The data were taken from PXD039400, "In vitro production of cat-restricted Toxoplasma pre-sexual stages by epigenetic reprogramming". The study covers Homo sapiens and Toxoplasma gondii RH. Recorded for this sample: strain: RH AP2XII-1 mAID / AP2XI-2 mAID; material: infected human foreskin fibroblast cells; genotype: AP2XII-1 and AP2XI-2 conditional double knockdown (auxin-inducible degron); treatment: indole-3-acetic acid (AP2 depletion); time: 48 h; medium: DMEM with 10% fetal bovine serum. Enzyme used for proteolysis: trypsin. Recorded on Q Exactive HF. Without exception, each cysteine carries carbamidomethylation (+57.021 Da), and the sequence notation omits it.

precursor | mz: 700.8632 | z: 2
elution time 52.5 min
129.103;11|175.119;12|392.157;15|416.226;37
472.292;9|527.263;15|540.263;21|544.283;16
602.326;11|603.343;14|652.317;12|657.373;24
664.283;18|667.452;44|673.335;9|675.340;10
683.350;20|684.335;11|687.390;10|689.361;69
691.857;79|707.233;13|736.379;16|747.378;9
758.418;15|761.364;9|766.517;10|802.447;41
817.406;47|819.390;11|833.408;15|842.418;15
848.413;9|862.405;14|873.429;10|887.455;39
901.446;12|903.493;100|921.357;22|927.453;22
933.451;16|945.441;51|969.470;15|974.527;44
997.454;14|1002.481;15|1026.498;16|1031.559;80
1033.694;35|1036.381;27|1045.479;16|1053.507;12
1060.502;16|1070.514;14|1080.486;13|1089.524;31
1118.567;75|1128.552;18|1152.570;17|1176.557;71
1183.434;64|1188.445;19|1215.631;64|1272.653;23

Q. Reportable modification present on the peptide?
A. Nope.

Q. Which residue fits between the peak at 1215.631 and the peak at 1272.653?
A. They sit 57.022 apart, and that matches glycine (G) (residue mass 57.021).

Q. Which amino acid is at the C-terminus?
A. Residue: arginine (R).

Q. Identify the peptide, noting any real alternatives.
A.
1) QGPSGATISQEGIR (confidence 99%)

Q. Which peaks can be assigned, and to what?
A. [(175.119, "y1"), (602.326, "y5"), (689.361, "y6"), (691.857, "p-H2O++"), (802.447, "y7"), (903.493, "y8"), (927.453, "b10"), (974.527, "y9"), (1031.559, "y10"), (1118.567, "y11"), (1215.631, "y12"), (1272.653, "y13")]

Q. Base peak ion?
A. m/z 903.493 is identified as y8, representing the last 8 residues (TISQEGIR), charge 1+.

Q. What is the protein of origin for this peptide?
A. Protease inhibitor PI1 (BN1205_007100, B6KTY7, Toxoplasma gondii), residues 205 to 218.

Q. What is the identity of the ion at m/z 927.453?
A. m/z 927.453 is labelled b10, which refers to the first 10 residues (QGPSGATISQ), charge 1+.